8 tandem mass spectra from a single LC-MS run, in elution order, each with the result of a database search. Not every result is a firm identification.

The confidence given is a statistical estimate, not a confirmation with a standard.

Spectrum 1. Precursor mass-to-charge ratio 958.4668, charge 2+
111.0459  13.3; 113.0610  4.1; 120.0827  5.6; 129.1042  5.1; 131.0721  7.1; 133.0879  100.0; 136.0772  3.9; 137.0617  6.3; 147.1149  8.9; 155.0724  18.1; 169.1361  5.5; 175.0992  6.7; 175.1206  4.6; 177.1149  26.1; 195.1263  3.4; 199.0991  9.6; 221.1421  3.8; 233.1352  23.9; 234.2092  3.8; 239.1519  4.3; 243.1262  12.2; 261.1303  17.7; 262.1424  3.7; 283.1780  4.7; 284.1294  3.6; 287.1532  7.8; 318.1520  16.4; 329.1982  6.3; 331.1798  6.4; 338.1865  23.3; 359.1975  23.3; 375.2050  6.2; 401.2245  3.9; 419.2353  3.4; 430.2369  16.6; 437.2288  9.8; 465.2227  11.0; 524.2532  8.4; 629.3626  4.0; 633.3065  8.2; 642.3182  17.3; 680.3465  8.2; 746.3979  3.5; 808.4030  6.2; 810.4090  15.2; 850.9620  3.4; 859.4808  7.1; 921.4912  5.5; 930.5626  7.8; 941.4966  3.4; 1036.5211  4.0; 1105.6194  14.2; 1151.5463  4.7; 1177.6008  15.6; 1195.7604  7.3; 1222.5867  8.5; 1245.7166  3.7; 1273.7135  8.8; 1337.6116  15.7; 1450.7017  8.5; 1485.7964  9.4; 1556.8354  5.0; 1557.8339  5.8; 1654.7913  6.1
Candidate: M[Oxidation]IGFIDADDIQGVADYR isolated at M+1
Estimated confidence: near certain
Alternatives: none
Calculated monoisotopic mass: 1913.8829 Da | Share of listed intensity explained: 30% | Bonds covered: 13 of 16 | Residues the ladder does not order: M1-I2, G12-V13, A14-D15
Annotated peaks:
imm. F: 120.0827
imm. Y: 136.0772
y1: 175.1206
a2: 233.1352
b2: 261.1303
b3: 318.1520
y2: 338.1865
b4-CH4SO: 401.2245
a4: 437.2288
b4: 465.2227
y4: 524.2532
y6: 680.3465
y7: 808.4030
y8: 921.4912
y9: 1036.5211
y10: 1151.5463
y11: 1222.5867
y12: 1337.6116
y13: 1450.7017
y15: 1654.7913

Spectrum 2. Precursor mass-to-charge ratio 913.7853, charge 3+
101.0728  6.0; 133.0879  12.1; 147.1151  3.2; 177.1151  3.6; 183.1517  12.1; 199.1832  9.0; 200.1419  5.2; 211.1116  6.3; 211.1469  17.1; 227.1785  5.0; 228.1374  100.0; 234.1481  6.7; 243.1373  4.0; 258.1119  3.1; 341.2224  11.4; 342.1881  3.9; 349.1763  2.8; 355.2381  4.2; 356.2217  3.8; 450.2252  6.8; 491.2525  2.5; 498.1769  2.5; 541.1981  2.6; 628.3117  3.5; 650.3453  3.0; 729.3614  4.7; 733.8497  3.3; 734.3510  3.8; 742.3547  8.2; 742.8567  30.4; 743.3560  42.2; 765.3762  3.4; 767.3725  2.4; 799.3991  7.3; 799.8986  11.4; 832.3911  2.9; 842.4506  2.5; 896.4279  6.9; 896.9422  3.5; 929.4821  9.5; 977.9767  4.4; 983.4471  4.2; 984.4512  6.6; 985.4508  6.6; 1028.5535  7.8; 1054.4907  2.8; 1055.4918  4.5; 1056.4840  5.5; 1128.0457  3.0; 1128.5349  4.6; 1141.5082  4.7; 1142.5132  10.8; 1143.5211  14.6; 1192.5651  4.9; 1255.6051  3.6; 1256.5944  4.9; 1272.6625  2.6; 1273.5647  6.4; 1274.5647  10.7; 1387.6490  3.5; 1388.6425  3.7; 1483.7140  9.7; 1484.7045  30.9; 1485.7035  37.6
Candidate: LLQEGNEYGFDEAMIVSITHSQEK isolated at M+1
Estimated confidence: very likely
Alternatives: none
Calculated monoisotopic mass: 2737.2905 Da | Share of listed intensity explained: 13% | Bonds covered: 11 of 23 | Residues the ladder does not order: G5-E7, Y8-I15, S21-E23
Annotated peaks:
imm. Q: 101.0728
y1: 147.1151
a2: 199.1832
b2: 227.1785
b3: 355.2381
y4: 491.2525
y5: 628.3117
y6: 729.3614
b7-NH3: 767.3725
y7: 842.4506
y8: 929.4821
y17^2+: 977.9767
y9: 1028.5535
y20^2+: 1128.0457
y21^2+: 1192.5651
y22^2+: 1256.5944

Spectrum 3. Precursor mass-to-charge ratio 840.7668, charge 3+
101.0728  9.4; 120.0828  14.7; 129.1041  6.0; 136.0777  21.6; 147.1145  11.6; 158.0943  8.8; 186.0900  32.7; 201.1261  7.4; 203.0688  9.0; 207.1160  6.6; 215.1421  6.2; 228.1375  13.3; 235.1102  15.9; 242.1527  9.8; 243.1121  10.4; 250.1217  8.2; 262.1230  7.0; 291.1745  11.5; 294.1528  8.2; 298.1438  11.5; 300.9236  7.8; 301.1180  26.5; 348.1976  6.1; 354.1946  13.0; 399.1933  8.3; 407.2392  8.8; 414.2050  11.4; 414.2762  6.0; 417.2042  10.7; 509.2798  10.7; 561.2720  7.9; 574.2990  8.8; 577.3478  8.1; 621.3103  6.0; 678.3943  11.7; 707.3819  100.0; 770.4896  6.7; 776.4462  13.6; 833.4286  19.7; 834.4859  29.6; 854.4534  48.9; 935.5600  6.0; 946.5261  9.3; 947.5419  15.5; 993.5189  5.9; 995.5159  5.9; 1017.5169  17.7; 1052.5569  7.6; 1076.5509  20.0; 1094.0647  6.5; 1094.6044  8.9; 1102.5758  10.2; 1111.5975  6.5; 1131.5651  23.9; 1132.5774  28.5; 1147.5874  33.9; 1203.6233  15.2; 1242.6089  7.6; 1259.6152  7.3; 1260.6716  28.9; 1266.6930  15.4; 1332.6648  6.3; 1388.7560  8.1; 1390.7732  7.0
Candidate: DSLTLNRFEALQNYFPTSQFK isolated at M+1
Estimated confidence: near certain
Alternatives: none
Calculated monoisotopic mass: 2518.2492 Da | Share of listed intensity explained: 62% | Bonds covered: 13 of 20 | Residues the ladder does not order: D1-S2, N6-E9, P16-T17, S18-F20
Annotated peaks:
imm. Q: 101.0728
imm. F: 120.0828
y1-H2O: 129.1041
imm. Y: 136.0777
y1: 147.1145
int(SL): 201.1261
b2: 203.0688
int(LT): 215.1421
int(LN): 228.1375
int(LQ): 242.1527
int(QN): 243.1121
b3-H2O: 298.1438
y6^2+: 354.1946
b4-H2O: 399.1933
int(PTSQ): 414.2050
b4: 417.2042
y4: 509.2798
int(PTSQF): 561.2720
b10^2+: 574.2990
y10-H2O^2+: 621.3103
y6: 707.3819
b14^2+: 833.4286
y7: 854.4534
y16^2+: 995.5159
y8: 1017.5169
b9: 1076.5509
y18-NH3^2+: 1094.0647
y18^2+: 1102.5758
y9: 1131.5651
y9 M+1: 1132.5774
b10: 1147.5874
y10: 1259.6152
b11: 1260.6716

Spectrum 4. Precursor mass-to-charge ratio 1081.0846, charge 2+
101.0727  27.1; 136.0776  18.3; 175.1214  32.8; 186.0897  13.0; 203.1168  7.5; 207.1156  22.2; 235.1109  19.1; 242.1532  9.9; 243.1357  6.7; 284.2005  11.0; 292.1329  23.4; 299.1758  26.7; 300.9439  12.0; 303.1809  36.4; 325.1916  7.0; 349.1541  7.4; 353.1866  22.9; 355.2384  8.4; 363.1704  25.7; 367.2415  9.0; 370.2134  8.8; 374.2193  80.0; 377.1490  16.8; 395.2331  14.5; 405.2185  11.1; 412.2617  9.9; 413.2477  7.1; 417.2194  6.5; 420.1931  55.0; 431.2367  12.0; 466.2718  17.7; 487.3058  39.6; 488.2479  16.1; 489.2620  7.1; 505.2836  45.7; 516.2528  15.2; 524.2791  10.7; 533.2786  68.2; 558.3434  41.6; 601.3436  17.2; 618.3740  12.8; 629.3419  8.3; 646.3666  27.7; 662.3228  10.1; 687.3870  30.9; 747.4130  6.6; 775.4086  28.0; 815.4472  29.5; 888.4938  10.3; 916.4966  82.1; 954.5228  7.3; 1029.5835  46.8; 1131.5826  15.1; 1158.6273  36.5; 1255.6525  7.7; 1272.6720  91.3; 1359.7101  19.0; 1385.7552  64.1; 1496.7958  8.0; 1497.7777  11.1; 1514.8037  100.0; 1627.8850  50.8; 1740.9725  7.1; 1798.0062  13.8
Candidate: AYQGLIELNEITQEALAQR isolated at M+1
Estimated confidence: near certain
Alternatives: none
Calculated monoisotopic mass: 2159.1222 Da | Share of listed intensity explained: 84% | Bonds covered: 17 of 18 | Residues the ladder does not order: A1-Y2
Annotated peaks:
imm. Q: 101.0727
imm. Y: 136.0776
y1: 175.1214
int(QG): 186.0897
a2: 207.1156
b2: 235.1109
int(IE): 243.1357
int(GLI): 284.2005
int(YQ): 292.1329
int(QGL): 299.1758
y2: 303.1809
int(YQG): 349.1541
b3: 363.1704
y3: 374.2193
int(QGLI): 412.2617
int(GLIE): 413.2477
b4: 420.1931
y4: 487.3058
a5: 505.2836
b5-NH3: 516.2528
b5: 533.2786
y5: 558.3434
b6-NH3: 629.3419
b6: 646.3666
y6: 687.3870
a7: 747.4130
b7: 775.4086
y7: 815.4472
b8: 888.4938
y8: 916.4966
y17-H2O^2+: 954.5228
y9: 1029.5835
b10: 1131.5826
y10: 1158.6273
y11-NH3: 1255.6525
y11: 1272.6720
y12: 1385.7552
y13-H2O: 1496.7958
y13-NH3: 1497.7777
y13: 1514.8037
y14: 1627.8850
y15: 1740.9725
y16: 1798.0062

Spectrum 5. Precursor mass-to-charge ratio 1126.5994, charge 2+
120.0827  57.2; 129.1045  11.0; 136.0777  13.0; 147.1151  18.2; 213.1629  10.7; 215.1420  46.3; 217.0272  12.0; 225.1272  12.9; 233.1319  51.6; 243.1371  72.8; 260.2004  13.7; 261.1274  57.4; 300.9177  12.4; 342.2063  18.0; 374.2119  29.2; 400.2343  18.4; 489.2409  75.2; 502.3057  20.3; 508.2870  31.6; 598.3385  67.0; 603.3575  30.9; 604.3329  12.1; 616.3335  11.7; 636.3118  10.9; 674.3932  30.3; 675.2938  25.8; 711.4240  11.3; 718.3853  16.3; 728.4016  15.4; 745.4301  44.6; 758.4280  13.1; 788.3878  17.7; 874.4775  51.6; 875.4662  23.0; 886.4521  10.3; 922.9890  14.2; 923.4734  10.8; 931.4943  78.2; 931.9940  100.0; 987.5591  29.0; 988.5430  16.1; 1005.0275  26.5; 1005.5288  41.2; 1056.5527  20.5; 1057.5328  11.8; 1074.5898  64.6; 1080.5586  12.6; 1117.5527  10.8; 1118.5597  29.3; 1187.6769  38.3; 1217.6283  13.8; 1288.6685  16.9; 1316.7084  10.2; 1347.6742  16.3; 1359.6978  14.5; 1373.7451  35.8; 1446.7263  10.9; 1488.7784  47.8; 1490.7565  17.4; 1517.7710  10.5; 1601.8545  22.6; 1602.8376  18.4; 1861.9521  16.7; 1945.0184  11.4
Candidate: ELFPYLDGELSLEAATNQIK isolated at M+1
Estimated confidence: near certain
Alternatives: none
Calculated monoisotopic mass: 2250.1420 Da | Share of listed intensity explained: 67% | Bonds covered: 15 of 19 | Residues the ladder does not order: E1-L2, P4-Y5, G8-E9, N17-Q18
Annotated peaks:
imm. F: 120.0827
y1-H2O: 129.1045
imm. Y: 136.0777
y1: 147.1151
a2: 215.1420
b2-H2O: 225.1272
int(PY-CO): 233.1319
b2: 243.1371
y2: 260.2004
int(PY): 261.1274
int(PYL): 374.2119
int(PYLD): 489.2409
y4: 502.3057
y5: 603.3575
y6: 674.3932
y7-NH3: 728.4016
y7: 745.4301
y8: 874.4775
y17-NH3^2+: 922.9890
y17^2+: 931.4943
y17^2+ M+1: 931.9940
y9: 987.5591
y18^2+: 1005.0275
y18^2+ M+1: 1005.5288
y10: 1074.5898
y11: 1187.6769
b12-H2O: 1359.6978
y13: 1373.7451
y14: 1488.7784
y15: 1601.8545

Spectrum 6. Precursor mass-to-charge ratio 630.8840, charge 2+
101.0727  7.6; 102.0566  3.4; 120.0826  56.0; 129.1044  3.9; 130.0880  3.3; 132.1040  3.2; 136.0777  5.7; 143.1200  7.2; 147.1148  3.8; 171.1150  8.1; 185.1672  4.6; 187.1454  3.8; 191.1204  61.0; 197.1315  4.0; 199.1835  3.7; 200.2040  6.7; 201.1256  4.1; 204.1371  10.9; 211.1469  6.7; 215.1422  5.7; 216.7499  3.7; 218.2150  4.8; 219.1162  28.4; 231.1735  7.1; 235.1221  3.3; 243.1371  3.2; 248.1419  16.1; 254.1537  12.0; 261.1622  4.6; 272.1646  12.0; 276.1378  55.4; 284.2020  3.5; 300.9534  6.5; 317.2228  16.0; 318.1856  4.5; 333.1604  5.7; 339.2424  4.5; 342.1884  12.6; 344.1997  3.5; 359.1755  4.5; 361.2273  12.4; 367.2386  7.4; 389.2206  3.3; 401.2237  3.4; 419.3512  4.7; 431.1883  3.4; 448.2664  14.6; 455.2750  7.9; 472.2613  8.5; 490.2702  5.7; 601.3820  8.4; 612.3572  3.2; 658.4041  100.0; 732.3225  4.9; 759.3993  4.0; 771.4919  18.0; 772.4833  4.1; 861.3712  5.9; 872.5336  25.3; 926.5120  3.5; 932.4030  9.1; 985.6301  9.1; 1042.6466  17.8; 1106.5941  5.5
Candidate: AFGLTIPLM[Carbamidomethyl]LK
Estimated confidence: long shot
Alternatives: AFGLTIPLMLK[Carbamidomethyl] [long shot]
Localization is not certain.
Annotated peaks (best match):
imm. F: 120.0826
y1-H2O: 129.1044
y1-NH3: 130.0880
int(GL-CO): 143.1200
y1: 147.1148
int(GL): 171.1150
int(LT-CO): 187.1454
a2: 191.1204
int(LT-H2O): 197.1315
int(IP): 211.1469
int(LT): 215.1422
b2: 219.1162
a3: 248.1419
int(GLT-H2O): 254.1537
int(GLT): 272.1646
b3: 276.1378
int(FGL): 318.1856
a4: 361.2273
b4: 389.2206
y3: 448.2664
b5-H2O: 472.2613
b5: 490.2702
y5: 658.4041
y6: 771.4919
y7: 872.5336
y8: 985.6301
y9: 1042.6466

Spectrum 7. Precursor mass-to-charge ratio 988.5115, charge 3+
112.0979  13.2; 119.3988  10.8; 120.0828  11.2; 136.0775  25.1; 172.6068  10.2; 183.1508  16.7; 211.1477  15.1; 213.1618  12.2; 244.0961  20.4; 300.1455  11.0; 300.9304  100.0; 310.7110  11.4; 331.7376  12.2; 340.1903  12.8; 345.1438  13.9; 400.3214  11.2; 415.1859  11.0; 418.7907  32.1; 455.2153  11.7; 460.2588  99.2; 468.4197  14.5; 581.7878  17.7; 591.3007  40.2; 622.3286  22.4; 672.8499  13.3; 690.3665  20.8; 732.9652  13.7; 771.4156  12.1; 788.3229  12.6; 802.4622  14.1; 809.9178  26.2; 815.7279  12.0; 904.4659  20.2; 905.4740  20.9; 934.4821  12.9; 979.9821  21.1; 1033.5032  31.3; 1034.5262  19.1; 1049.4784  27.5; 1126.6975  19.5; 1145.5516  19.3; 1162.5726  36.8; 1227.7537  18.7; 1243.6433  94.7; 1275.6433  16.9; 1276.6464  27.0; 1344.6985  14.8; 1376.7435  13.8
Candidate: ADVEKDIYDILVNETPIEDVVMPTSR isolated at M+2
Estimated confidence: very likely
Alternatives: ADVEKDIYDILVN[Deamidated]ETPIEDVVMPTSR isolated at M+1 [long shot]
A deamidated peptide is hard to tell from a heavier isotope of the unmodified one.
Calculated monoisotopic mass: 2960.4689 Da | Share of listed intensity explained: 62% | Bonds covered: 11 of 25 | Residues the ladder does not order: A1-E4, K5-D9, V12-E14, P16-I17, D19-V20, P23-R26
Annotated peaks (best match):
imm. Y: 136.0775
int(PI-CO): 183.1508
int(PI): 211.1477
int(LV): 213.1618
int(NE): 244.0961
int(PIE): 340.1903
int(NET): 345.1438
b4: 415.1859
int(PIED): 455.2153
y4: 460.2588
b10^2+: 581.7878
y5: 591.3007
y11^2+: 622.3286
y12^2+: 672.8499
y6: 690.3665
y7-H2O: 771.4156
y8: 904.4659
y8 M+1: 905.4740
y9: 1033.5032
b9: 1049.4784
b10-NH3: 1145.5516
b10: 1162.5726
y11: 1243.6433
b11: 1275.6433
b11 M+1: 1276.6464
y12: 1344.6985

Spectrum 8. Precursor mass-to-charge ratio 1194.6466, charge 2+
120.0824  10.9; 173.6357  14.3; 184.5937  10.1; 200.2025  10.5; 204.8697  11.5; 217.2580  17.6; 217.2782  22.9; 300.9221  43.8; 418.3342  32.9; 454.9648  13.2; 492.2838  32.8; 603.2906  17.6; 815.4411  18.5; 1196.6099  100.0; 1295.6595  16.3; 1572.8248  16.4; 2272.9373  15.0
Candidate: YYYLIVYLVPPEIC[Carbamidomethyl]NPELK isolated at M+2
Estimated confidence: toss-up
Alternatives: none
Annotated peaks:
b4: 603.2906
b6: 815.4411
y10: 1196.6099
y11: 1295.6595

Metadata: Sample details: material: bacterial cells; medium: meat simulation medium; time: exponential growth phase. Cleaved with trypsin. Spectra were recorded on Q Exactive HF-X using HCD fragmentation.